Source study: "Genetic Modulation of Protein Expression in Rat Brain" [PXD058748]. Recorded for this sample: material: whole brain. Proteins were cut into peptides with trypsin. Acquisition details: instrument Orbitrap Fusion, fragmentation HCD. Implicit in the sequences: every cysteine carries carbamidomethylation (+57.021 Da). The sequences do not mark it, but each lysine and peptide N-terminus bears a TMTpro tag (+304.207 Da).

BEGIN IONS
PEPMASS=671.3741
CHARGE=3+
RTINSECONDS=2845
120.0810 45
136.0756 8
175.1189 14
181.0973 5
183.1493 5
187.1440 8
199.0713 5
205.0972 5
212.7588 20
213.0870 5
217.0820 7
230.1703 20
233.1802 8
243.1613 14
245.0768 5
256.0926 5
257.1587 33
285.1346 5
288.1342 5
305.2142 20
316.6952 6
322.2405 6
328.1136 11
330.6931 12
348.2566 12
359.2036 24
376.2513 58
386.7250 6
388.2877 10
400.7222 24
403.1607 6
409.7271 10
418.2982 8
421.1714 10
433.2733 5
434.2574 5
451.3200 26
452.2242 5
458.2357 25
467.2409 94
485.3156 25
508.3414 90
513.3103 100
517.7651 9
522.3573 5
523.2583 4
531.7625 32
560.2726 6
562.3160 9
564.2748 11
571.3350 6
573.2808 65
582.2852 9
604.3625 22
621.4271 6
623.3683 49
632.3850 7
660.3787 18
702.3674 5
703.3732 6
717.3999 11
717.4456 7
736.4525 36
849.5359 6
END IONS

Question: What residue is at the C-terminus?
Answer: K = lysine.

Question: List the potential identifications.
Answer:
1. AHFGTDETILDGK, probability 90%

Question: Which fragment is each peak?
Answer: 120.0810 is imm(F) | 199.0713 is internal TD-H2O | 205.0972 is internal FG | 217.0820 is internal TD | 245.0768 is internal DE | 257.1587 is b2^2+ | 285.1346 is internal HF | 305.2142 is whole tag | 330.6931 is b3^2+ | 348.2566 is a1 | 359.2036 is b4^2+ | 376.2513 is b1 | 400.7222 is b5-H2O^2+ | 409.7271 is b5^2+ | 421.1714 is internal FGTD | 451.3200 is y1 | 458.2357 is b6-H2O^2+ | 467.2409 is b6^2+ | 485.3156 is a2 | 508.3414 is y2 | 513.3103 is b2 | 531.7625 is b7^2+ | 573.2808 is b8-H2O^2+ | 582.2852 is b8^2+ | 623.3683 is y3 | 632.3850 is a3 | 660.3787 is b3 | 717.3999 is b4 | 736.4525 is y4 | 849.5359 is y5
Likely co-fragmented peptide: IADLPPANPDHIGGYR [z=3] - 175.1189 is y1 | 452.2242 is y4 | 604.3625 is b3 | 702.3674 is y6 | 717.4456 is b4